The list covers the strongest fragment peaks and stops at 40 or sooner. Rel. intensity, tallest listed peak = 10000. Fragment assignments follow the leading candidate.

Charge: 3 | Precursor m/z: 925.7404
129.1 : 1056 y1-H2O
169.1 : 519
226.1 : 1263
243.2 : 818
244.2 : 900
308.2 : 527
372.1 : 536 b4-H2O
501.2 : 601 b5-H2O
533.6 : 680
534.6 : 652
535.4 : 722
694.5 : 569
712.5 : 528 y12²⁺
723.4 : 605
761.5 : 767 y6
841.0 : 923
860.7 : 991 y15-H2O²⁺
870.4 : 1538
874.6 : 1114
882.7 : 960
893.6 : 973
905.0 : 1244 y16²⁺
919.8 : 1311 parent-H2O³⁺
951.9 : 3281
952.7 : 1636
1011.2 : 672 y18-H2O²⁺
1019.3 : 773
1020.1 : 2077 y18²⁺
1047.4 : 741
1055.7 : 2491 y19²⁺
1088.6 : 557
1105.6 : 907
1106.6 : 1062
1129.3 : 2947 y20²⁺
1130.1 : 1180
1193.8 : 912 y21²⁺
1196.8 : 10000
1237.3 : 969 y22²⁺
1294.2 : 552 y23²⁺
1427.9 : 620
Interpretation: STNSEFATEAEGQSDAMEEPNKFQK
Est. probability: 0.90
Modified residues: none; Mass error: +0.6 ppm; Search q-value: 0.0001; Protein: MKIAA0218 protein (Tatdn2, Q571H2); Location: 158-182; Organism: Mus musculus; Observed mass: 2774.199 Da; Residues the ladder does not order: S1-T2, T8-E9, A10-Q13, S14-E19, P20-K25

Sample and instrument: The sample was sourced from Mus musculus. Peptides were generated by digestion with trypsin. Acquired on Orbitrap Fusion with HCD. The fragment scans are low resolution (about ±0.5 m/z).